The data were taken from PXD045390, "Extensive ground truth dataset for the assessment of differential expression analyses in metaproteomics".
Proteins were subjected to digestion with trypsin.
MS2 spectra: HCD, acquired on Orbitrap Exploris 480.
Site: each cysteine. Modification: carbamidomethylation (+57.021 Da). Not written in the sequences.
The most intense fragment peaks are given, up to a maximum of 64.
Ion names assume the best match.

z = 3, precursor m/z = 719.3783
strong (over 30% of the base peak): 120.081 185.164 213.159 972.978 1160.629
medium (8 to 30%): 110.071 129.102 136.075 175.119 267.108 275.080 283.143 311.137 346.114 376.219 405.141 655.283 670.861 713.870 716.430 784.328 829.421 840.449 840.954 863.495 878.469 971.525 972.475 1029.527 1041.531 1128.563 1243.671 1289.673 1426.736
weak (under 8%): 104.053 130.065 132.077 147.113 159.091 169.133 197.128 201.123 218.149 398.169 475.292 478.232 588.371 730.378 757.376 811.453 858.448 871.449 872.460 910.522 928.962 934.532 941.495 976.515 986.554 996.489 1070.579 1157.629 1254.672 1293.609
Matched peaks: imm M = 104.053, imm H = 110.071, imm F = 120.081, y_1-H2O = 129.102, y_1 = 147.113, a_2 = 185.164, y_2-NH3 = 201.123, b_2 = 213.159, y_2 = 218.149, int(HE) = 267.108, y_4 = 376.219, int(SDMA) = 405.141, y_5 = 475.292, y_6 = 588.371, y_14++ = 713.870, y_8 = 716.430, b_7 = 730.378, y_9 = 863.495, y_17++ = 871.449, y_18++ = 928.962, y_10 = 934.532, y_19++ = 972.475, y_19++ M+1 = 972.978, b_9 = 996.489, y_12 = 1160.629, y_13 = 1289.673, b_12 = 1293.609, y_14 = 1426.736
Candidate: VLSDMAIHEPEAFGALVSAAK, probable, 90%
Calculated monoisotopic mass: 2155.0983 Da
Mass error: +6.8 ppm
Matched intensity: 58%
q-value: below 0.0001
Neutral mass: 2155.113 Da
Residues whose order the peaks leave open: V1-L2, M5-I7, P10-E11, G14-A15, S18-A19